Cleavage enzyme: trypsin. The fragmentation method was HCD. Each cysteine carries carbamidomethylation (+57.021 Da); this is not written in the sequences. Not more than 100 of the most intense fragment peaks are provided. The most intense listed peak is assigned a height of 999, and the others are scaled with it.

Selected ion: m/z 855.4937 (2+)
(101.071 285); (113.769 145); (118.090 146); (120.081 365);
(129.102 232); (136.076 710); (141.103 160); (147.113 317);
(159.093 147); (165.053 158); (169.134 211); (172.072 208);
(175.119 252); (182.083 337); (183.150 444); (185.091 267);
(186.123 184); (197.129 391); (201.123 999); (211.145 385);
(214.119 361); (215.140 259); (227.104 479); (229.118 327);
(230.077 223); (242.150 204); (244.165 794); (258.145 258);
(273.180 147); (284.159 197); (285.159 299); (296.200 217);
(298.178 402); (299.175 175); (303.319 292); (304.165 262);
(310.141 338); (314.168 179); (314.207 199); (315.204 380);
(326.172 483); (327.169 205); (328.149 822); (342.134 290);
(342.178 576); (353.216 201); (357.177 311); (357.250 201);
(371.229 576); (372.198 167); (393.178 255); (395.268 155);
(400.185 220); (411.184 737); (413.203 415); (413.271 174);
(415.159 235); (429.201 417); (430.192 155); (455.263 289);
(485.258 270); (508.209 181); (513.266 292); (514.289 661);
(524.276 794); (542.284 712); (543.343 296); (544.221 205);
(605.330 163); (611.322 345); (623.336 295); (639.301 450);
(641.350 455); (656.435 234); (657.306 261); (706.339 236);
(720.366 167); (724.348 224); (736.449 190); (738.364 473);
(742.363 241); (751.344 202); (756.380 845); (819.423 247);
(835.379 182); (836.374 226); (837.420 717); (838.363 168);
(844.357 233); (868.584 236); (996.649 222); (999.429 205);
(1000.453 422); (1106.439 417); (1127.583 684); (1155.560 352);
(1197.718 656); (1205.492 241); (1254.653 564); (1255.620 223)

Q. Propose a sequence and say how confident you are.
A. DIGNLSNQVIISVLPK - 99%

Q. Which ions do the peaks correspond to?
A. 201.12 [a2] | 244.17 [y2] | 1197.72 [y11] | 1254.65 [b12] | 229.12 [b2] | 147.11 [y1] | 543.34 [y5] | 513.27 [b5] | 101.07 [immonium Q] | 258.15 [a3] | 868.58 [y8] | 656.44 [y6] | 129.10 [y1-H2O] | 996.65 [y9] | 400.19 [b4] | 357.25 [y3]

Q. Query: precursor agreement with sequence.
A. The deviation from the calculated m/z of 855.4934 is +0.3 ppm.